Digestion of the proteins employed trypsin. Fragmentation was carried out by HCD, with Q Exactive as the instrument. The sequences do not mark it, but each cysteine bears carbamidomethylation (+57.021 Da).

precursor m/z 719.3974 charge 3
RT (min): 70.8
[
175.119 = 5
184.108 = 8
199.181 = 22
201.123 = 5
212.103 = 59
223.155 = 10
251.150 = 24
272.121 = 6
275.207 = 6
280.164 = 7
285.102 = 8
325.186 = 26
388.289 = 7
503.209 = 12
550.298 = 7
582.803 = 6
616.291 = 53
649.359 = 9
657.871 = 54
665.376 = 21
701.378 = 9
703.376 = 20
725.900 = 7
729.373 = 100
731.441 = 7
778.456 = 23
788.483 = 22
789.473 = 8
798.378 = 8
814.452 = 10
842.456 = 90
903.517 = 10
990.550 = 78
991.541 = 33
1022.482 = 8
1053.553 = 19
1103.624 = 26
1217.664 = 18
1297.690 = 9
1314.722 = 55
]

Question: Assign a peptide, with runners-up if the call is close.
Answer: HM(ox)FALLLPNISDASIELKK (0.99)

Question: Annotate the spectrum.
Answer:
275.207 y(2)
388.289 y(3)
788.483 y(7)
903.517 y(8)
990.550 y(9)
1103.624 y(10)
1217.664 y(11)
1314.722 y(12)
657.871 y(12)++
285.102 b(2)
503.209 b(4)
616.291 b(5)
729.373 b(6)
842.456 b(7)
1053.553 b(9)
1297.690 y(12)-NH3
649.359 y(12)-NH3++
665.376 b(6)-CH4SO
778.456 b(7)-CH4SO
701.378 a(6)
184.108 internal PN-CO
201.123 internal IS
212.103 internal PN
325.186 internal LPN

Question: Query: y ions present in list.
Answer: y2, y3, y7, y8, y9, y10, y11 and y12.